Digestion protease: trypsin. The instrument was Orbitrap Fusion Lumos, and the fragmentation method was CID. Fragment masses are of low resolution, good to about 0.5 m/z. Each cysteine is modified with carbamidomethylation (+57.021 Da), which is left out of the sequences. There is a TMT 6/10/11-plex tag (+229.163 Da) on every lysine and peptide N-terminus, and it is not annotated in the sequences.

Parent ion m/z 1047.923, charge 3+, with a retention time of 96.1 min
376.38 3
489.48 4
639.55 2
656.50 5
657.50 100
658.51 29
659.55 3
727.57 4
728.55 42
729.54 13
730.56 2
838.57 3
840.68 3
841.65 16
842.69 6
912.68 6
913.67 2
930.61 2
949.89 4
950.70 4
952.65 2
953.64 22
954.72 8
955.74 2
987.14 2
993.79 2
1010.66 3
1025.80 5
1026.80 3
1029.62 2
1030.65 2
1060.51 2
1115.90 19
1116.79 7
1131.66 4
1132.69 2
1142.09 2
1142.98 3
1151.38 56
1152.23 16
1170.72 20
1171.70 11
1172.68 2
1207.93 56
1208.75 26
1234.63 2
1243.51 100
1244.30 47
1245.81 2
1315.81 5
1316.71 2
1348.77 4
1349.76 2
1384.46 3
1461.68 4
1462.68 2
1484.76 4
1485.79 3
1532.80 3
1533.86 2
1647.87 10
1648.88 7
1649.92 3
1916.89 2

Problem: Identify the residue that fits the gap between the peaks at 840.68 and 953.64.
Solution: A residue mass of 113.08, that of leucine or isoleucine (L/I), matches the observed gap of 112.96.

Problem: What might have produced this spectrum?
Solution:
#1 IANAQLIGCPGCYPTASLLALAPALK (almost certain)

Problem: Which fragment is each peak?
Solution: 376.38 y1; 489.48 y2; 639.55 y4-H2O; 657.50 y4; 658.51 y4 iso1; 727.57 b5; 728.55 y5; 729.54 y5 iso1; 840.68 b6; 841.65 y6; 842.69 y6 iso1; 912.68 y7; 913.67 y7 iso1; 953.64 b7; 954.72 b7 iso1; 1010.66 b8; 1025.80 y8; 1026.80 y8 iso1; 1115.90 b19++; 1151.38 b20++; 1170.72 b9; 1171.70 b9 iso1; 1207.93 b21++; 1243.51 b22++; 1484.76 b12; 1485.79 b12 iso1; 1647.87 b13; 1648.88 b13 iso1; 1916.89 b16

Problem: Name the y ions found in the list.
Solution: y1, y2, y4, y5, y6, y7 and y8.

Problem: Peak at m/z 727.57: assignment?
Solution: At m/z 727.57: b5, corresponding to the first 5 residues (IANAQ), charge 1+.

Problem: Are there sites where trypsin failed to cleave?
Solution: No missed cleavages.

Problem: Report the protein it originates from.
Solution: N-acetyl-gamma-glutamyl-phosphate reductase (argC, Q31NA6), residues 144 to 169.